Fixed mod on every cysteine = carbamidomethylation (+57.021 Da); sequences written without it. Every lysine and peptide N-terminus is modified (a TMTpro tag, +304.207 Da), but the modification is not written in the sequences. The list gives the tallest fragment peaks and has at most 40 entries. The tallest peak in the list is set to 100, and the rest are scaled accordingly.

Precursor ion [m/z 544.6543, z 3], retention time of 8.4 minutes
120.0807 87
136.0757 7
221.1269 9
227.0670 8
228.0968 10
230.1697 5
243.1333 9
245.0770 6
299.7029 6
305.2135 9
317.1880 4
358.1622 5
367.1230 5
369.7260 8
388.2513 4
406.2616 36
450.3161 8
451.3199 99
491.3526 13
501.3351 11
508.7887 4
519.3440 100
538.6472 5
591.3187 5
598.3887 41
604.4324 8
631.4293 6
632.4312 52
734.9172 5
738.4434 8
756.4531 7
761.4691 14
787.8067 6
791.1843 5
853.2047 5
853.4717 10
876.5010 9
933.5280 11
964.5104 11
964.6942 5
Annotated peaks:
451.3199 y1 +K
598.3887 y2 +F
299.7029 y2++
756.4531 y4 +GT
406.2616 b1 +T
519.3440 b2 +L
632.4312 b3 +L
761.4691 b4 +E
876.5010 b5 +D
933.5280 b6 +G
738.4434 y4-H2O
369.7260 y4-H2O++
853.4717 y5-H2O
501.3351 b2-H2O
491.3526 a2
604.4324 a3
538.6472 prec-H2O+++
227.0670 internal ED-H2O
243.1333 internal LE
245.0770 internal ED
358.1622 internal LED
120.0807 imm F
305.2135 tag ion
Putative IDs:
  TLLEDGTFK (99%)
Modified residues: only the fixed ones | Monoisotopic mass: 1630.9427 Da | Mass error: -1.0 ppm | Intensity explained: 84% | Cleavages seen: 8 of 8 | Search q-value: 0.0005 | Taxon: Homo sapiens | Precursor neutral mass: 1630.941 Da | Residues the ladder does not order: none

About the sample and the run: The sample was taken from Homo sapiens. Conditions of this sample: run type: fraction series; material: spinal cord tissue; extract: high-pH reversed-phase peptide fraction; fraction: 87. The enzyme used for digestion was trypsin. The instrument in this experiment was Orbitrap Astral; ions were fragmented by HCD.